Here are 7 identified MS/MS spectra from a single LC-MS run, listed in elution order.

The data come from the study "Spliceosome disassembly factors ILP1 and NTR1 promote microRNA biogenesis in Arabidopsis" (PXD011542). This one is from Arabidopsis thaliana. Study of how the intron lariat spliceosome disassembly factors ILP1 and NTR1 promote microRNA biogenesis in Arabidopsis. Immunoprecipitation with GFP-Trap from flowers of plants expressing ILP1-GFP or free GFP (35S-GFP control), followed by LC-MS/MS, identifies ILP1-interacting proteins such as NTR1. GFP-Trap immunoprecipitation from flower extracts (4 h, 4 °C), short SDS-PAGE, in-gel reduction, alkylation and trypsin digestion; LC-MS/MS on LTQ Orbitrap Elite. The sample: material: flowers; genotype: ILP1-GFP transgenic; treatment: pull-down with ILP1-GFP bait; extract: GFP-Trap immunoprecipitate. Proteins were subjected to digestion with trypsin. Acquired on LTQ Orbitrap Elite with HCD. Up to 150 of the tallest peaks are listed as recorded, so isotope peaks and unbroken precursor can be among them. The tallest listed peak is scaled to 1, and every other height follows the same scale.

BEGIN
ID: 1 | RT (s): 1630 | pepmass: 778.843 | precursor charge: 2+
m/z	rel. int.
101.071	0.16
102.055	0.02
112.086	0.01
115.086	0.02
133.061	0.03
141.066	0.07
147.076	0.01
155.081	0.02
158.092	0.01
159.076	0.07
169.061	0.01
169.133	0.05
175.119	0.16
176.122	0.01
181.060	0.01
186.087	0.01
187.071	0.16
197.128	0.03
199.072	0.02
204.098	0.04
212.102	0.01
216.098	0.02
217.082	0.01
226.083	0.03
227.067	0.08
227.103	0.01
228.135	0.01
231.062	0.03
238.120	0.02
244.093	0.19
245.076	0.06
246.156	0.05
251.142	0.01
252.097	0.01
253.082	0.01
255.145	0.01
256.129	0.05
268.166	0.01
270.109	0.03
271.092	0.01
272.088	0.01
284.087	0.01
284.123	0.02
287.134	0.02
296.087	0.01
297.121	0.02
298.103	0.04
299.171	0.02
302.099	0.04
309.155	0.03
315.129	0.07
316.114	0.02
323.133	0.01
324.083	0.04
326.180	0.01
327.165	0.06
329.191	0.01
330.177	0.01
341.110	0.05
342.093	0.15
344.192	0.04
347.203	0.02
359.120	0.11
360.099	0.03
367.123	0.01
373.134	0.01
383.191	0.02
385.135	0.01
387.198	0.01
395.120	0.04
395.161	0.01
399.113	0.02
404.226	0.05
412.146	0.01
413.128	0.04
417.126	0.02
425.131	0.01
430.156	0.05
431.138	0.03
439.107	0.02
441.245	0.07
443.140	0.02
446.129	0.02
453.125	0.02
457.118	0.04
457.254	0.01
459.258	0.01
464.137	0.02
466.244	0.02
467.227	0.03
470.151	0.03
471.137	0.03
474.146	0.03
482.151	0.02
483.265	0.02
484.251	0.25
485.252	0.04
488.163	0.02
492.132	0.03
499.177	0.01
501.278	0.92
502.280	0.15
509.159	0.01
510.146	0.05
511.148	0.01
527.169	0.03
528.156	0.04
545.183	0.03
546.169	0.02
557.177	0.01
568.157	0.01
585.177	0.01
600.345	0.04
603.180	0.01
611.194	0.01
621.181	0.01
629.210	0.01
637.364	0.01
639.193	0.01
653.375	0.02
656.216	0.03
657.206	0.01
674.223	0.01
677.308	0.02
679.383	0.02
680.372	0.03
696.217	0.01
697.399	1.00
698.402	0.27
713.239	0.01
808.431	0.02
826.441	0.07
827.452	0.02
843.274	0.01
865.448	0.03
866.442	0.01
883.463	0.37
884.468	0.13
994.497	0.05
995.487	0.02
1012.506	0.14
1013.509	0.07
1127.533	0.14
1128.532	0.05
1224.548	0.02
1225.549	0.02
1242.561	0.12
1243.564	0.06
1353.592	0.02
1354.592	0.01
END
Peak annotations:
m/z 175.119: y1+
m/z 246.156: y2+
m/z 347.203: y3+
m/z 404.226: y4+
m/z 501.278: y5+
m/z 600.345: y6+
m/z 697.399: y7+
m/z 826.441: y8+
m/z 883.463: y9+
m/z 1012.506: y10+
m/z 1127.533: y11+
m/z 1242.561: y12+
m/z 187.071: b2+
m/z 315.129: b3+
m/z 430.156: b4+
m/z 545.183: b5+
m/z 674.223: b6+
m/z 158.092: y1-NH3+
m/z 329.191: y3-H2O+
m/z 330.177: y3-NH3+
m/z 387.198: y4-NH3+
m/z 483.265: y5-H2O+
m/z 484.251: y5-NH3+
m/z 679.383: y7-H2O+
m/z 680.372: y7-NH3+
m/z 808.431: y8-H2O+
m/z 865.448: y9-H2O+
m/z 994.497: y10-H2O+
m/z 995.487: y10-NH3+
m/z 1224.548: y12-H2O+
m/z 1353.592: y13-NH3+
m/z 169.061: b2-H2O+
m/z 297.121: b3-H2O+
m/z 298.103: b3-NH3+
m/z 412.146: b4-H2O+
m/z 413.128: b4-NH3+
m/z 527.169: b5-H2O+
m/z 528.156: b5-NH3+
m/z 656.216: b6-H2O+
m/z 713.239: b7-H2O+
m/z 159.076: a2+
m/z 287.134: a3+
m/z 155.081: internal PG
m/z 169.133: internal PV-CO
m/z 197.128: internal PV
m/z 216.098: internal DQ-CO
m/z 217.082: internal DE-CO
m/z 227.067: internal DE-H2O
m/z 227.103: internal EP
m/z 231.062: internal DD
m/z 238.120: internal PGT-H2O
m/z 244.093: internal DQ
m/z 245.076: internal DE
m/z 256.129: internal PGT
m/z 284.087: internal DEG-H2O
m/z 284.123: internal GEP
m/z 302.099: internal DEG
m/z 316.114: internal EGE
m/z 327.165: internal PGTA
m/z 359.120: internal DQD
m/z 383.191: internal GEPV
m/z 417.126: internal DDEG
m/z 431.138: internal DEGE
m/z 474.146: internal DQDD
m/z 488.163: internal QDDE
m/z 101.071: imm. Q
m/z 102.055: imm. E
m/z 112.086: imm. R-NH3
m/z 176.122: y1+ 13C
m/z 485.252: y5-NH3+ 13C
m/z 502.280: y5+ 13C
m/z 698.402: y7+ 13C
m/z 884.468: y9+ 13C
m/z 1013.509: y10+ 13C
m/z 1128.532: y11+ 13C
m/z 1225.549: y12-H2O+ 13C
m/z 1243.564: y12+ 13C
m/z 1354.592: y13-NH3+ 13C
Leading candidate: ADQDDEGEPVPGTAR 0.99
Formula: C62H97N19O28 | Order taken from the database: A1-D2

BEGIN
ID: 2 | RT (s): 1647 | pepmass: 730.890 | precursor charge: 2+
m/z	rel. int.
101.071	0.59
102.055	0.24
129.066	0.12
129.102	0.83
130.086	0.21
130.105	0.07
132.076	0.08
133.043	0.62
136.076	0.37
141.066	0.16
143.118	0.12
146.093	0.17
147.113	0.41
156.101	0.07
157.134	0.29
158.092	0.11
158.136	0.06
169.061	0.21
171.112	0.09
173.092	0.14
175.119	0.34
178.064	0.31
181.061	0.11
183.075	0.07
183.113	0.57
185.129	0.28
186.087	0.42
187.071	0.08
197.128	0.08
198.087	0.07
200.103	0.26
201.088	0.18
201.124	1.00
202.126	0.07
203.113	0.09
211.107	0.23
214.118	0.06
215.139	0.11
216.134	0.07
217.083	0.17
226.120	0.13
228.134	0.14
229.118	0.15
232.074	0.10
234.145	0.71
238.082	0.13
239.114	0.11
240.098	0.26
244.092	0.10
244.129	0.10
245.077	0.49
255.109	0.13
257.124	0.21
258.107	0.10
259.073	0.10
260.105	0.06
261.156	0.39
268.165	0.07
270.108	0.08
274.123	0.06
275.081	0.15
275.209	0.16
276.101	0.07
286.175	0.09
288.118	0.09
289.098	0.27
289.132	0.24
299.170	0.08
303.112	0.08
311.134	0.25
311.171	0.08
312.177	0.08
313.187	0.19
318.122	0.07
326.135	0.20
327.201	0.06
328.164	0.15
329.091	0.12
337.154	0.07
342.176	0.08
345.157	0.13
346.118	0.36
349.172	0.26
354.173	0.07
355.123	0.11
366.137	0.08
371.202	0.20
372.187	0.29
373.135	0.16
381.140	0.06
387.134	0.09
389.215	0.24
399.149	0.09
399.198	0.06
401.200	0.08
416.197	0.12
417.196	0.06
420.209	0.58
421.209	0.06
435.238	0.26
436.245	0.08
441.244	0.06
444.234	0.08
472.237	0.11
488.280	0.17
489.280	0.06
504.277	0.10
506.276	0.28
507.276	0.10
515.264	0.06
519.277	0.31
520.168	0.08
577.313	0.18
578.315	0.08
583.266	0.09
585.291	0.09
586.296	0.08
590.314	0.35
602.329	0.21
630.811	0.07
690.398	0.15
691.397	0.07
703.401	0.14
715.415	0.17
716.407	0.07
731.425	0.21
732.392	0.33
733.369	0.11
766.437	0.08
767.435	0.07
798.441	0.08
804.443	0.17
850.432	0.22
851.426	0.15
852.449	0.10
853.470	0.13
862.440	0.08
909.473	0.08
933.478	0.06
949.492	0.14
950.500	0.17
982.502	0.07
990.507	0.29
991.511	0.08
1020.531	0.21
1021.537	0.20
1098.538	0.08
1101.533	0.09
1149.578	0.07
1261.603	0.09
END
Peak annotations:
m/z 147.113: y1+
m/z 275.209: y2+
m/z 435.238: y3+
m/z 506.276: y4+
m/z 577.313: y5+
m/z 690.398: y6+
m/z 850.432: y7+
m/z 949.492: y8+
m/z 1020.531: y9+
m/z 185.129: b2+
m/z 313.187: b3+
m/z 441.244: b4+
m/z 129.102: y1-H2O+
m/z 130.086: y1-NH3+
m/z 157.134: a2+
m/z 101.071: imm. Q
m/z 133.043: imm. C(cam)
m/z 130.105: y1-H2O+ 13C
m/z 158.136: a2+ 13C
m/z 436.245: y3+ 13C
m/z 507.276: y4+ 13C
m/z 578.315: y5+ 13C
m/z 691.397: y6+ 13C
m/z 1021.537: y9+ 13C
Leading candidate: LAQQAVC(+57.02)LAAC(+57.02)KK 0.90
Formula: C61H109N19O18S2 | Order taken from the database: L1-A2

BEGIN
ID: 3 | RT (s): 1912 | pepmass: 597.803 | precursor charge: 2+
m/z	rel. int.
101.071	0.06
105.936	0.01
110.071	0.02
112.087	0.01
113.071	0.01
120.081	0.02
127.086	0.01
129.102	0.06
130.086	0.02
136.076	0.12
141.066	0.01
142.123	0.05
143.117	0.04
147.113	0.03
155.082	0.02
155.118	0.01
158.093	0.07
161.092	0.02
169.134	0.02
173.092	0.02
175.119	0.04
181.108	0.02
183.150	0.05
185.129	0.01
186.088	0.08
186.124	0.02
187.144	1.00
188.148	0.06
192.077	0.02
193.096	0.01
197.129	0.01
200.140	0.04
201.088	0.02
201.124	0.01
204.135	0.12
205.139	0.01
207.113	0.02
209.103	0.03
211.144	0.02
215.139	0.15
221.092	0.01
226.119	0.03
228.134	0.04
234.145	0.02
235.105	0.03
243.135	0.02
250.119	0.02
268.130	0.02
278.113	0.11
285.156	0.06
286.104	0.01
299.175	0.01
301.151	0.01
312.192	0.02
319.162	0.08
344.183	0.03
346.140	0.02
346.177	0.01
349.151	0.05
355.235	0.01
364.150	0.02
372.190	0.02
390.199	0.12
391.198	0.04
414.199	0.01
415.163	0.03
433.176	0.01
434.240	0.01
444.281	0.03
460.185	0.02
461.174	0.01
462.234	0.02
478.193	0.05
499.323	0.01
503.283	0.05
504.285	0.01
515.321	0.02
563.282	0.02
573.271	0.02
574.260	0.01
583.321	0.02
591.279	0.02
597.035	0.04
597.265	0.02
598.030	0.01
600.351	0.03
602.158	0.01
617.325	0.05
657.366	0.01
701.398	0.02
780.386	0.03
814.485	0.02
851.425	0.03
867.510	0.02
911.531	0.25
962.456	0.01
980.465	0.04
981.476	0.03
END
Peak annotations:
m/z 147.113: y1+
m/z 204.135: y2+
m/z 319.162: y3+
m/z 390.199: y4+
m/z 503.283: y5+
m/z 617.325: y6+
m/z 780.386: y7+
m/z 851.425: y8+
m/z 980.465: y9+
m/z 215.139: b2+
m/z 344.183: b3+
m/z 129.102: y1-H2O+
m/z 130.086: y1-NH3+
m/z 186.124: y2-H2O+
m/z 301.151: y3-H2O+
m/z 372.190: y4-H2O+
m/z 962.456: y9-H2O+
m/z 197.129: b2-H2O+
m/z 187.144: a2+
m/z 173.092: internal EA-CO
m/z 185.129: internal IA
m/z 200.140: internal NI-CO
m/z 201.088: internal EA
m/z 228.134: internal NI
m/z 243.135: internal IE
m/z 250.119: internal YN-CO
m/z 278.113: internal YN
m/z 346.140: internal EAY-H2O
m/z 349.151: internal AYN
m/z 364.150: internal EAY
m/z 391.198: internal YNI
m/z 414.199: internal NIAD
m/z 462.234: internal AYNI
m/z 478.193: internal EAYN
m/z 136.076: imm. Y
m/z 188.148: a2+ 13C
m/z 205.139: y2+ 13C
m/z 504.285: y5+ 13C
m/z 981.476: y9+ 13C
Leading candidate: TIEAYNIADGK 0.99
Formula: C52H83N13O19 | Order taken from the database: T1-I2

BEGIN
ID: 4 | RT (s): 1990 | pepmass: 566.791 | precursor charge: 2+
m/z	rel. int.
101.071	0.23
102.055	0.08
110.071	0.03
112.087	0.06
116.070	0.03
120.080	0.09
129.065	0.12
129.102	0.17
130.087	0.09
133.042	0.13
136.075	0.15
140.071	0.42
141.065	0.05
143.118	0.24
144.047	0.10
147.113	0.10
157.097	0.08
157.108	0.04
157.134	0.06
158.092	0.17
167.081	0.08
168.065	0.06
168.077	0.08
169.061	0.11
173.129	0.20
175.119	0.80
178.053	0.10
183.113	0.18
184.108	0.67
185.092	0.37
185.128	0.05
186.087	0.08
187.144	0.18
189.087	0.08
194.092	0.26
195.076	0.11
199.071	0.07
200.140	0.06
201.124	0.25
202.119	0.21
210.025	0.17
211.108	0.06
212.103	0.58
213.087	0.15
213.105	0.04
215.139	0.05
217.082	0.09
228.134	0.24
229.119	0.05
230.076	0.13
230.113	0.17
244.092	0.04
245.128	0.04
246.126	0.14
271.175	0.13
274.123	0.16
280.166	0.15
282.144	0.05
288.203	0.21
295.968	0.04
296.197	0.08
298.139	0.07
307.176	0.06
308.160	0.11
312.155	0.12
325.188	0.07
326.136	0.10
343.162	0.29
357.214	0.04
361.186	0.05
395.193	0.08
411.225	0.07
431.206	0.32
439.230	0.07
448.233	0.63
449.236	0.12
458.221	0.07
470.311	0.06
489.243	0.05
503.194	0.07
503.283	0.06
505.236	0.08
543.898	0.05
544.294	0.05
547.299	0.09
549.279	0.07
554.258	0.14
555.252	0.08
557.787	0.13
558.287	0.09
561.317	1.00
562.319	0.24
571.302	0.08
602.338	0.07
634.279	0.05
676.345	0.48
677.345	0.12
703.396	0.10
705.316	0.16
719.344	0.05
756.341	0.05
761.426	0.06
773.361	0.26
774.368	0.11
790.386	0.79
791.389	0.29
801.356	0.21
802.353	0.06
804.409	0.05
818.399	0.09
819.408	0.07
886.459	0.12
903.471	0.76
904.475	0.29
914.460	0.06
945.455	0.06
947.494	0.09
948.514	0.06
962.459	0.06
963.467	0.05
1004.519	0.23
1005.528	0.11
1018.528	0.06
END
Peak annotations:
m/z 175.119: y1+
m/z 288.203: y2+
m/z 448.233: y3+
m/z 561.317: y4+
m/z 676.345: y5+
m/z 790.386: y6+
m/z 903.471: y7+
m/z 1004.519: y8+
m/z 230.113: b2+
m/z 157.108: y1-H2O+
m/z 158.092: y1-NH3+
m/z 271.175: y2-NH3+
m/z 431.206: y3-NH3+
m/z 544.294: y4-NH3+
m/z 773.361: y6-NH3+
m/z 212.103: b2-H2O+
m/z 213.087: b2-NH3+
m/z 325.188: b3-H2O+
m/z 439.230: b4-H2O+
m/z 554.258: b5-H2O+
m/z 101.071: a1+
m/z 202.119: a2+
m/z 557.787: p-H2O++
m/z 187.144: internal TL-CO
m/z 200.140: internal LN-CO
m/z 201.124: internal DI-CO
m/z 215.139: internal TL
m/z 228.134: internal LN
m/z 229.119: internal DI
m/z 230.076: internal ND
m/z 246.126: internal IC(+57.02)-CO
m/z 274.123: internal IC(+57.02)
m/z 343.162: internal LND
m/z 503.194: internal NDIC(+57.02)
m/z 112.087: imm. R-NH3
m/z 133.042: imm. C(cam)
m/z 213.105: b2-H2O+ 13C
m/z 449.236: y3+ 13C
m/z 558.287: p-H2O++ 13C
m/z 562.319: y4+ 13C
m/z 677.345: y5+ 13C
m/z 774.368: y6-NH3+ 13C
m/z 791.389: y6+ 13C
m/z 904.475: y7+ 13C
m/z 1005.528: y8+ 13C
Leading candidate: QTLNDIC(+57.02)LR 0.99
Formula: C46H81N15O16S | Order taken from the database: none

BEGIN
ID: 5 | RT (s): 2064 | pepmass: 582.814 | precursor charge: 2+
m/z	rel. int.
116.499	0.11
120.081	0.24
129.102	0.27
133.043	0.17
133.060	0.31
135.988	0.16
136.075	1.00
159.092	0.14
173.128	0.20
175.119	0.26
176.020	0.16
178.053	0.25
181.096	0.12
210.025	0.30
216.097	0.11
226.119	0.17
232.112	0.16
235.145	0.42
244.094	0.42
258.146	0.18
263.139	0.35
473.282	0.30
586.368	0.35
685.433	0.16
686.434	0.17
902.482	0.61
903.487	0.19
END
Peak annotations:
m/z 175.119: y1+
m/z 473.282: y4+
m/z 586.368: y5+
m/z 685.433: y6+
m/z 902.482: y8+
m/z 263.139: b2+
m/z 235.145: a2+
m/z 133.043: imm. C(cam)
m/z 136.075: imm. Y
m/z 903.487: y8+ 13C
Leading candidate: VYGC(+57.02)VIGLQR 0.99
Formula: C51H85N15O14S | Order taken from the database: V1-Y2, G3-C4, G7-Q9

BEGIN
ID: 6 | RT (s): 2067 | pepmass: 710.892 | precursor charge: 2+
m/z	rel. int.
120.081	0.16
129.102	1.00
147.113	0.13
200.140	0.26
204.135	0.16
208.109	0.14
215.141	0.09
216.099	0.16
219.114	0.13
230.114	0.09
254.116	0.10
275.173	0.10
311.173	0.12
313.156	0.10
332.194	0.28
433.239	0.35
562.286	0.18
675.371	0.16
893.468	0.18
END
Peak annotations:
m/z 147.113: y1+
m/z 204.135: y2+
m/z 275.173: y3+
m/z 332.194: y4+
m/z 433.239: y5+
m/z 562.286: y6+
m/z 675.371: y7+
m/z 893.468: y9+
m/z 200.140: b2+
m/z 129.102: y1-H2O+
m/z 215.141: internal TI
m/z 216.099: internal NT
m/z 219.114: internal AF
m/z 230.114: internal TGA
m/z 120.081: imm. F
Leading candidate: AKNTIAFLETGAGK 0.99
Formula: C63H105N17O20 | Order taken from the database: A1-K2, N3-I5, A6-F7

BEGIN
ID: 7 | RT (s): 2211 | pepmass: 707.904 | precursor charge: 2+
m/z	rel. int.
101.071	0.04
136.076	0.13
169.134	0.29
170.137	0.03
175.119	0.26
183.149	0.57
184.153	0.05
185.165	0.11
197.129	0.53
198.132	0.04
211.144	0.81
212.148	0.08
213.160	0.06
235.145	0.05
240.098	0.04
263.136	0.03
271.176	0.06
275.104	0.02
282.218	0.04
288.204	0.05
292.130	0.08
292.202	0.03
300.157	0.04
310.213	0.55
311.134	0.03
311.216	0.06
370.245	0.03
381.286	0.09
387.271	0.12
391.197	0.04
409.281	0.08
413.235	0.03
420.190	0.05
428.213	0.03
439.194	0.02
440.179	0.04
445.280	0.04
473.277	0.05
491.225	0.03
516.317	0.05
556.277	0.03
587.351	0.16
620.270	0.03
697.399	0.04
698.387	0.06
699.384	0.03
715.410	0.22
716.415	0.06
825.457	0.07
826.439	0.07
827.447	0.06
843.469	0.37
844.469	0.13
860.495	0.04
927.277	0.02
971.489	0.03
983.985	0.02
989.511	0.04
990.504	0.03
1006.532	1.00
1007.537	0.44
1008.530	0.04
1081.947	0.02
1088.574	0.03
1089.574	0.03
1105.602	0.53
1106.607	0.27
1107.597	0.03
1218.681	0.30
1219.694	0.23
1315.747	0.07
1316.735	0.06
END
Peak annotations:
m/z 175.119: y1+
m/z 288.204: y2+
m/z 387.271: y3+
m/z 516.317: y4+
m/z 587.351: y5+
m/z 715.410: y6+
m/z 843.469: y7+
m/z 1006.532: y8+
m/z 1105.602: y9+
m/z 1218.681: y10+
m/z 1315.747: y11+
m/z 197.129: b2+
m/z 310.213: b3+
m/z 409.281: b4+
m/z 271.176: y2-NH3+
m/z 370.245: y3-NH3+
m/z 697.399: y6-H2O+
m/z 698.387: y6-NH3+
m/z 825.457: y7-H2O+
m/z 826.439: y7-NH3+
m/z 413.235: y7-H2O++
m/z 989.511: y8-NH3+
m/z 1088.574: y9-NH3+
m/z 292.202: b3-H2O+
m/z 169.134: a2+
m/z 282.218: a3+
m/z 381.286: a4+
m/z 183.149: internal PL-CO
m/z 185.165: internal LV-CO
m/z 211.144: internal PL
m/z 213.160: internal LV
m/z 292.130: internal YQ
m/z 300.157: internal AEV
m/z 391.197: internal VYQ
m/z 420.190: internal YQQ
m/z 428.213: internal QAEV
m/z 473.277: internal PLVY
m/z 491.225: internal YQQA
m/z 101.071: imm. Q
m/z 136.076: imm. Y
m/z 170.137: a2+ 13C
m/z 184.153: internal PL-CO 13C
m/z 198.132: b2+ 13C
m/z 212.148: internal PL 13C
m/z 311.216: b3+ 13C
m/z 716.415: y6+ 13C
m/z 827.447: y7-NH3+ 13C
m/z 844.469: y7+ 13C
m/z 1007.537: y8+ 13C
m/z 1089.574: y9-NH3+ 13C
m/z 1106.607: y9+ 13C
m/z 1219.694: y10+ 13C
Leading candidate: VPLVYQQAEVIR 0.99
Formula: C65H107N17O18 | Order taken from the database: none